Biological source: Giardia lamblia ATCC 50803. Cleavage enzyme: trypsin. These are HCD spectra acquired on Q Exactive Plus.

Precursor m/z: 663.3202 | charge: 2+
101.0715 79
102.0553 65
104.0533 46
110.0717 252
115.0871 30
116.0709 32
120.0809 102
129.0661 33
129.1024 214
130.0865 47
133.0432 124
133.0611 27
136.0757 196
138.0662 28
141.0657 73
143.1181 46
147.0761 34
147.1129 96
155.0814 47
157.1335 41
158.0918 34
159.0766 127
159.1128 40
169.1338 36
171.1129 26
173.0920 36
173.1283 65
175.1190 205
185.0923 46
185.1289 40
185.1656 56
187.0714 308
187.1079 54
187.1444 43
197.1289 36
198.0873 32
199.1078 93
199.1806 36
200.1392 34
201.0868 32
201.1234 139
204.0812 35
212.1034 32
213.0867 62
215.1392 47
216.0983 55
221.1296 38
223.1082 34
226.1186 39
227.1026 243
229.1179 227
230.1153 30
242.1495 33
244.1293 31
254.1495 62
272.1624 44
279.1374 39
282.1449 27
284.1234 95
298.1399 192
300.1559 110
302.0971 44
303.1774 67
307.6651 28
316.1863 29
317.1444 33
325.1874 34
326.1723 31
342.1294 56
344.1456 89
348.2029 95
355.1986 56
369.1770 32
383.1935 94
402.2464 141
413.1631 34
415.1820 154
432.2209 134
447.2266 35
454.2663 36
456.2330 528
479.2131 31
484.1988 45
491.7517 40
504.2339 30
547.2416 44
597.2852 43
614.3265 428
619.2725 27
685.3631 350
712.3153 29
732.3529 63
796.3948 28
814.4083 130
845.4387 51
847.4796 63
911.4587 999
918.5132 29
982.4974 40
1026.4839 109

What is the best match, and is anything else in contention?
ADLDPEAPDVQR
Confidence in the match: firm
Alternative assignments: none found

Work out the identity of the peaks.
101.0715,immonium Q
102.0553,immonium E
158.0918,y1-NH3
159.0766,a2
173.0920,internal EA-CO
175.1190,y1
185.0923,internal DP-CO
187.0714,b2
199.1078,internal PE-CO
201.0868,internal EA
201.1234,internal DL-CO
213.0867,internal DP
227.1026,internal PE
229.1179,internal DL
272.1624,a3
282.1449,b3-H2O
284.1234,internal APD
298.1399,internal PEA
300.1559,b3
303.1774,y2
326.1723,internal LDP
342.1294,internal DPE
344.1456,internal DLD
383.1935,internal APDV
402.2464,y3
415.1820,b4
447.2266,y8-H2O²⁺
456.2330,y8²⁺
614.3265,y5
685.3631,y6
712.3153,b7
796.3948,y7-H2O
814.4083,y7
911.4587,y8
1026.4839,y9

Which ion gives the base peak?
At m/z 911.4587: y8, corresponding to the last 8 residues (PEAPDVQR), charge 1+.